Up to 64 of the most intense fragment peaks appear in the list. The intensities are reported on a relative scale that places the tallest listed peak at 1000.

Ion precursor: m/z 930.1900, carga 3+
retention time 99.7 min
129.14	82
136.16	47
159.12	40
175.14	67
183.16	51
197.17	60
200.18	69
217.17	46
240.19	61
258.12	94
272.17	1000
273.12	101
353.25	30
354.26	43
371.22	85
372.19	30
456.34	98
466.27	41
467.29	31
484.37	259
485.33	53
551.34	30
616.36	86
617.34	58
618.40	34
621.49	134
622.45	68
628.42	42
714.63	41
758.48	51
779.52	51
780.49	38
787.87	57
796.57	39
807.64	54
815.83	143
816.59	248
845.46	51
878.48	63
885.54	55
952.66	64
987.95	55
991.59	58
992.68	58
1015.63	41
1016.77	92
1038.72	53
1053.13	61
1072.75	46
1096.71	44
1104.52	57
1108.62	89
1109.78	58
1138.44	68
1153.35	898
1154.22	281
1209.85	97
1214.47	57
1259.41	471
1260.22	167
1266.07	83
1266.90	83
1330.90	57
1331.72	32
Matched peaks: 175.14 = y(1), 272.17 = y(2), 885.54 = y(9), 1104.52 = y(21)++, 1153.35 = y(22)++, 1209.85 = y(23)++, 1266.07 = y(24)++, 1330.90 = y(25)++, 258.12 = b(2), 371.22 = b(3), 484.37 = b(4), 952.66 = b(17)++, 1038.72 = b(19)++, 1259.41 = b(24)++, 1108.62 = y(11)-H2O, 240.19 = b(2)-H2O, 353.25 = b(3)-H2O, 354.26 = b(3)-NH3, 466.27 = b(4)-H2O, 372.19 = b(3) M+1, 485.33 = b(4) M+1, 1109.78 = y(11)-H2O M+1
Best hit: KELIPAEEALRLLDAQLATGGIVDPR
How sure: 0.90
Modified residues: none
Chemical formula: C123H210N34O39
Calculated mass: 2787.5494 Da
Mass error: -0.5 ppm
Backbone bonds with an ion: 9 of 25
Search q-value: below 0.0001
Taxon: Mus musculus
Precursor neutral mass: 2787.548 Da
Residues whose order the peaks leave open: A6-L17, A18-T19, G20-D24

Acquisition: Material from Mus musculus was analysed. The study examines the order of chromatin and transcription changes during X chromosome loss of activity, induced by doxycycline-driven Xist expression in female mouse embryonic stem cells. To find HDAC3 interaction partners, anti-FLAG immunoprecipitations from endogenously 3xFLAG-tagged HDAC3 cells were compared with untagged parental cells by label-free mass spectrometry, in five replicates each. Sample conditions: strain: TX1072 female embryonic stem cell line or derived clone; material: embryonic stem cell nuclear extract; extract: anti-FLAG immunoprecipitation, on-bead digest. Proteins were subjected to digestion with trypsin. The instrument in this experiment was Orbitrap Fusion; ions were fragmented by HCD. Fragments were measured at unit resolution, so match them within 0.5 m/z.